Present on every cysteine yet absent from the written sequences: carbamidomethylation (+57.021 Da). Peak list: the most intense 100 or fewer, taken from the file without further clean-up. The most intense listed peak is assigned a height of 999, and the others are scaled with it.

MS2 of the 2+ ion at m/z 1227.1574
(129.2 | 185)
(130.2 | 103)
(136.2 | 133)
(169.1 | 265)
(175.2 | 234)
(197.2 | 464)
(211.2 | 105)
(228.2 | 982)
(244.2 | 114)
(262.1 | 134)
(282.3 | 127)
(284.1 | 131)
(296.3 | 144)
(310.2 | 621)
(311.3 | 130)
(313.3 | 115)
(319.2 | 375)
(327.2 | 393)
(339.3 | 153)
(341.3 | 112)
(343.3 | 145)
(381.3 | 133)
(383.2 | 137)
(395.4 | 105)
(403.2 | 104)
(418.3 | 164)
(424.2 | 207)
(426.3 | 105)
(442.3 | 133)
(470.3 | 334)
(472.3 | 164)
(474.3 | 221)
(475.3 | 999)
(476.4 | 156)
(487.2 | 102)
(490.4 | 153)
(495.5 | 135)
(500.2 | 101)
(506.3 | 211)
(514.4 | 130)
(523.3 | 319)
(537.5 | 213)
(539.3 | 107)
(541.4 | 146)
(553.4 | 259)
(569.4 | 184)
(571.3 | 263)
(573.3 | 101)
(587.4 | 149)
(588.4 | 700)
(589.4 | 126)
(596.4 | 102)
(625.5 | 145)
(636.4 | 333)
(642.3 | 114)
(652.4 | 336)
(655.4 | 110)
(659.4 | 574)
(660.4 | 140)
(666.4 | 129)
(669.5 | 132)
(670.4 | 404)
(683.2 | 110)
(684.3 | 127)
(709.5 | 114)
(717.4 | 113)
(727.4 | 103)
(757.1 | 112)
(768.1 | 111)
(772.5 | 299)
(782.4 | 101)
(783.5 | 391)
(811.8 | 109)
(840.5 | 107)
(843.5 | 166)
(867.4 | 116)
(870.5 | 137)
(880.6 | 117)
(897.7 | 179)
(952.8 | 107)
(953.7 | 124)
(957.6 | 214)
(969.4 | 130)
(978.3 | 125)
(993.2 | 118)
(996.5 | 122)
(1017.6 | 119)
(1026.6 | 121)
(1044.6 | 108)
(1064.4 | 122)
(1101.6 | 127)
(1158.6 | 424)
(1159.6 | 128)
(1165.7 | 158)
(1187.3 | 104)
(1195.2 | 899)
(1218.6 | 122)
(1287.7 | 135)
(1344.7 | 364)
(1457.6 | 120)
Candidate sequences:
1. LNVPVICTVIGEGGSGGALAIGVGDK (secure, 99%)
PTMs: only the fixed ones | Formula: C106H181N29O35S | Theoretical neutral mass: 2452.2996 Da | Error: +0.3 ppm | Matched intensity: 43% | Bond coverage: 20 of 25 | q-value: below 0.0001 | Observed mass: 2452.300 Da
Ions assigned: 211.2 b2-NH3, 228.2 b2, 244.2 y2-H2O, 262.1 y2, 310.2 b3-NH3, 319.2 y3, 327.2 b3, 418.3 y4, 424.2 b4, 475.3 y5, 476.4 y5 isotope, 506.3 b5-NH3, 523.3 b5, 588.4 y6, 589.4 y6 isotope, 636.4 b6, 659.4 y7, 660.4 y7 isotope, 772.5 y8, 843.5 y9, 957.6 y11, 996.5 b9, 1026.6 y12-H2O, 1044.6 y12, 1101.6 y13, 1158.6 y14, 1159.6 y14 isotope, 1287.7 y15, 1344.7 y16

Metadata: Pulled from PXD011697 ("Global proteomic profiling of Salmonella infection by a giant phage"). The sample was sourced from Salmonella phage SPN3US. Conditions of this sample: material: cells; medium: M9CA medium with glucose. The proteins underwent trypsin digestion. MS instrument: Orbitrap Fusion Lumos. Fragment masses are of low resolution, good to about 0.5 m/z.